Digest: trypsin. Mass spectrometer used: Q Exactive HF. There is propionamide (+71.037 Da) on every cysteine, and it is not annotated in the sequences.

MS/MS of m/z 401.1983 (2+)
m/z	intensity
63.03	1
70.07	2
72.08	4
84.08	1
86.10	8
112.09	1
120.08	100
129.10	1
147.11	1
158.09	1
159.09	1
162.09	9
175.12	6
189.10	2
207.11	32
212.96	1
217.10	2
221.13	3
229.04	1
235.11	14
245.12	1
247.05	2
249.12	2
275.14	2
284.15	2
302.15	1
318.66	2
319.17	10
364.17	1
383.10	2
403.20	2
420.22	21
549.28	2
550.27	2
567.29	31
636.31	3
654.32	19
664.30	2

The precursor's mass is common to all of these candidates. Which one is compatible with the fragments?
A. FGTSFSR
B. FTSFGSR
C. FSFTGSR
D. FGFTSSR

Chosen: C (FSFTGSR).

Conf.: 0.99
Peak assignments:
  112.09 imm. R-NH3
  120.08 imm. F
  158.09 y1-NH3
  175.12 y1
  207.11 a2
  217.10 b2-H2O
  221.13 internal FT-CO
  235.11 b2
  245.12 y2-NH3
  249.12 internal FT
  275.14 y5-H2O 2+
  284.15 y5 2+
  302.15 y3-NH3
  318.66 y6-H2O 2+
  319.17 y3
  364.17 b3-H2O
  403.20 y4-NH3
  420.22 y4
  549.28 y5-H2O
  550.27 y5-NH3
  567.29 y5
  636.31 y6-H2O
  654.32 y6